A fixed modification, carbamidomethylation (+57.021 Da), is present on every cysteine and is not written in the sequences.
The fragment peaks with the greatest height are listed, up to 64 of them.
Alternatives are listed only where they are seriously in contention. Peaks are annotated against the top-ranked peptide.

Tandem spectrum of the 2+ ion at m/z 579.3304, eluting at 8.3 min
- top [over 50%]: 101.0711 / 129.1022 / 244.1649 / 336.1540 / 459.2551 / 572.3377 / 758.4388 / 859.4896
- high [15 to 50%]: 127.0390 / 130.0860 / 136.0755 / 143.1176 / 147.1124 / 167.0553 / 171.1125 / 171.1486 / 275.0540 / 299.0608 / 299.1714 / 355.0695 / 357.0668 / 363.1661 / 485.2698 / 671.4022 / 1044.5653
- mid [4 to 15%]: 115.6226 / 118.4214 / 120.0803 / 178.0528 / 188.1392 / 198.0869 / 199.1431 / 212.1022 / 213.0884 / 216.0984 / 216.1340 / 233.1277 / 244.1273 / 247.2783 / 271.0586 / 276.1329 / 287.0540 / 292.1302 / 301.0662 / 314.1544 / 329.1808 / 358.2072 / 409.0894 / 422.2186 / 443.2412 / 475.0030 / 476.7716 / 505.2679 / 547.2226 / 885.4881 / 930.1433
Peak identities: imm Q 101.0711 | y(1)-H2O 129.1022 | y(1)-NH3 130.0860 | a(2) 143.1176 | y(1) 147.1124 | b(2) 171.1125 | int(TN-H2O) 198.0869 | int(NP) 212.1022 | int(TN) 216.0984 | y(2) 244.1649 | b(3) 299.1714 | int(LTN) 329.1808 | y(3) 358.2072 | y(4) 459.2551 | y(9)-H2O^2+ 485.2698 | y(5) 572.3377 | y(6) 671.4022 | y(7) 758.4388 | y(8) 859.4896 | y(10) 1044.5653
Candidate peptides: {"LGQTSVLTNPK": "99%"}
Modifications: none | Mass error: +0.9 ppm | Share of listed intensity explained: 58% | Bonds covered: 10 of 10 | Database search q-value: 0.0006 | Source protein: HEAT repeat-containing protein 1 homolog (heatr1, Q54ML4) | Protein positions: 1062-1072 | Species: Dictyostelium discoideum

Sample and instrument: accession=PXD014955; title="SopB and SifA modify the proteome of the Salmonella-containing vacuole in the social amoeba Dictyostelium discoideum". Species listed for the study: Dictyostelium discoideum and Salmonella enterica subsp. enterica serovar Typhimurium str. 14028S. Recorded for this sample: fraction: gel slice 2. The peptides come from proteins digested with trypsin. Fragment spectra were generated by HCD and measured on Q Exactive.